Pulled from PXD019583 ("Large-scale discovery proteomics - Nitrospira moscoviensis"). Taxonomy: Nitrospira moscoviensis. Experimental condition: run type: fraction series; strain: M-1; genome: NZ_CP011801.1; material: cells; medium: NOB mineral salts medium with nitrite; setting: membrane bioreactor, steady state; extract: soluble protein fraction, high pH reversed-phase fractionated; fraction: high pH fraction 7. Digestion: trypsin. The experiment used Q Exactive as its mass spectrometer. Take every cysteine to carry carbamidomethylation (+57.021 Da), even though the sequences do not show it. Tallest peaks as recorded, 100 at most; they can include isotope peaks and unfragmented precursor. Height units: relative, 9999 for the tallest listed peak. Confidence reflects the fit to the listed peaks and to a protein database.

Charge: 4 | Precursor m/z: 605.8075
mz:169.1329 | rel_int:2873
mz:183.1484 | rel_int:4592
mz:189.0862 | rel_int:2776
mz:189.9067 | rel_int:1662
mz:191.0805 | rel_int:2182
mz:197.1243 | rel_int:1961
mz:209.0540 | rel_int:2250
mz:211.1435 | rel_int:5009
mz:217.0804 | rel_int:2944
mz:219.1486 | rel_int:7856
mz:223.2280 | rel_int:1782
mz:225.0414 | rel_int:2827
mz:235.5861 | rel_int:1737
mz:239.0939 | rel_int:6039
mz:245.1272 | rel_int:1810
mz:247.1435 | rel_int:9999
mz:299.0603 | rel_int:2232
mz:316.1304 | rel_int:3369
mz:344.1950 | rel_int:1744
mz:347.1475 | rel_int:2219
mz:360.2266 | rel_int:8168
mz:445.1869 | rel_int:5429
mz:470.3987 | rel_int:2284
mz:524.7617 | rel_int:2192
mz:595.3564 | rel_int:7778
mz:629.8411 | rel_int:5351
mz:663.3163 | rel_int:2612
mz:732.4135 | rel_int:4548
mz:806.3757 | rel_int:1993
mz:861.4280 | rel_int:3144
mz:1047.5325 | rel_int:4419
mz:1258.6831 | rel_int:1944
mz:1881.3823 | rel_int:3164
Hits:
- FVLMPMSELDPLWEHPTLHK (0.90)
PTMs: none
Elemental formula: C113H170N26O29S2
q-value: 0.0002
Protein: 2-amino-4-hydroxy-6-hydroxymethyldihydropteridine pyrophosphokinase (folK, A0A0K2G7E5)
Identified fragments:
- 219.1486: a2
- 247.1435: b2
- 316.1304: internal PMS
- 360.2266: b3
- 595.3564: y5
- 732.4135: y6
- 1047.5325: y8